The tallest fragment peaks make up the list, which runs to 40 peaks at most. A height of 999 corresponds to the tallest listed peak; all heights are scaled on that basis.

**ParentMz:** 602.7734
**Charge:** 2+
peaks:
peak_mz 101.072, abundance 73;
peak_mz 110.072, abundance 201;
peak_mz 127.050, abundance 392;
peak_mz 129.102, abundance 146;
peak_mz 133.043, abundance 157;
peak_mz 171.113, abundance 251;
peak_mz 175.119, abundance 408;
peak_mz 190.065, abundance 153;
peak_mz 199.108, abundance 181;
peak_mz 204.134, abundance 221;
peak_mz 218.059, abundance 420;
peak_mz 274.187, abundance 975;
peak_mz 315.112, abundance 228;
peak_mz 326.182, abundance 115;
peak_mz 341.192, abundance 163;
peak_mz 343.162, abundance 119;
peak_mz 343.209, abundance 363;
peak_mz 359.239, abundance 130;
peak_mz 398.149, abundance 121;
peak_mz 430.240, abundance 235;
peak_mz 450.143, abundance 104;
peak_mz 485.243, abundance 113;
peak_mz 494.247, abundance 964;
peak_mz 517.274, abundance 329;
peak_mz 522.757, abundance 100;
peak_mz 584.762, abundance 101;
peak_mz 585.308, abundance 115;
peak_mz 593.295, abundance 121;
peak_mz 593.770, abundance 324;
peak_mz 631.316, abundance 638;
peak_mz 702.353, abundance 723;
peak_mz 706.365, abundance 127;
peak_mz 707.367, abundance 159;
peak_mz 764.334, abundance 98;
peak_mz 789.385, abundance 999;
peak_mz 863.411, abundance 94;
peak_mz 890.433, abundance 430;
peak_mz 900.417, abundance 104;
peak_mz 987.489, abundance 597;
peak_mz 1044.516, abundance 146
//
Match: C[Carbamidomethyl]GPTSANSSPAR, very high, 99%
Modified residues: carbamidomethylation on C1; Elemental formula: C46H77N17O19S; Mass error: +1.7 ppm; Explained intensity: 71%; Bonds covered: 10 of 11; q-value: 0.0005; Protein: Putative NADH dehydrogenase/NAD(P)H nitroreductase C7S16_4427 (C7S16_4427, A0AAW9CN76); Location: 40-51; Organism: Burkholderia thailandensis; Stretches of unproven order: P10-A11
Peak identities:
* 789.385 = y8
* 494.247 = y10++
* 702.353 = y7
* 631.316 = y6
* 987.489 = y10
* 890.433 = y9
* 218.059 = b2
* 175.119 = y1
* 343.209 = y3
* 517.274 = y5
* 593.770 = parent-H2O++
* 171.113 = internal PT-CO
* 430.240 = y4
* 315.112 = b3
* 199.108 = internal PT
* 133.043 = a1
* 190.065 = a2
* 1044.516 = y11
* 398.149 = b4-H2O
* 343.162 = internal GPTS
* 326.182 = y3-NH3
* 485.243 = y10-H2O++
* 522.757 = y11++

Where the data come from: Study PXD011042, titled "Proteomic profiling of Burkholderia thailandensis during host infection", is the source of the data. Organisms in this study: Homo sapiens and Burkholderia thailandensis. The study applies BONCAT labelling (azidonorleucine incorporated through an engineered methionyl-tRNA synthetase, then biotin click chemistry and streptavidin enrichment) to Burkholderia thailandensis. It profiles the bacterial proteome during infection of A549 human lung epithelial cells and compares it with bacterial monoculture in LB. Input lysates and enriched eluates were analysed, with three biological replicates per condition for the quantitative comparison. Sample details: extract: total lysate (input); fraction: gel band 9. Enzymatic digestion was performed using trypsin. Source instrument: Q Exactive.